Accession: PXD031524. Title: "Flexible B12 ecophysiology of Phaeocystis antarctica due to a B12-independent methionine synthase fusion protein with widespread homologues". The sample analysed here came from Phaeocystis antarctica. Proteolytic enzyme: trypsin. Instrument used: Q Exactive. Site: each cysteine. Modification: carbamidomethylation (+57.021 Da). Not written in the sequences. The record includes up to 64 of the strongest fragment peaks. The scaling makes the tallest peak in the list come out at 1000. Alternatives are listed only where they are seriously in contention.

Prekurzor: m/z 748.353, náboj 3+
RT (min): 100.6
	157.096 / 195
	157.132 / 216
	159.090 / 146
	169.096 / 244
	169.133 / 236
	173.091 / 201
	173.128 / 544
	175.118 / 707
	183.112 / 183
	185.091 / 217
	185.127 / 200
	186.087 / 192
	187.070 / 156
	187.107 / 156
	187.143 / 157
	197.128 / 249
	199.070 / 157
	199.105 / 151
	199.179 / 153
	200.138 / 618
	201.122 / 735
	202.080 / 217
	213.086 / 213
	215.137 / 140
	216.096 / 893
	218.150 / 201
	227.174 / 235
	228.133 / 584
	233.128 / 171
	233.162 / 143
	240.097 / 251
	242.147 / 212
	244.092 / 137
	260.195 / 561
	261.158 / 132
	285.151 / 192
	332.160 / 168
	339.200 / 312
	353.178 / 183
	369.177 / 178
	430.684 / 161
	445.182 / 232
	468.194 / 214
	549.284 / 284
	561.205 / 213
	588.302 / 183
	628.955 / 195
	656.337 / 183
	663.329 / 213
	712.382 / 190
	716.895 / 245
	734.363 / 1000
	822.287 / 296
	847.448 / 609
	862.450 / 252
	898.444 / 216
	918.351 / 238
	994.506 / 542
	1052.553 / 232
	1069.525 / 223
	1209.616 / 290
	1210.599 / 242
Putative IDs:
  ETTNDM(ox)NIVSQFLANSSDLK: high
PTMs: oxidation on M6
Formula: C93H151N25O37S
Calculated monoisotopic mass: 2242.0423 Da
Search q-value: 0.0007
Protein: ATP synthase CF1 delta subunit (atpD, G9FIC3)
Location: 28-47
Taxon: Phaeocystis antarctica
Neutral mass: 2242.037 Da
Residues whose order the peaks leave open: E1-D5, M6-N7, I8-V9, S10-Q11, S16-D18, L19-K20
Identified fragments: b(2)-H2O at 213.09, y(2) at 260.20, y(6)++ at 332.16, y(5) at 549.28, b(5) at 561.21, y(6) at 663.33, y(7) at 734.36, b(7) at 822.29, y(8) at 847.45, b(8)-NH3 at 918.35, y(9) at 994.51, y(11) at 1209.62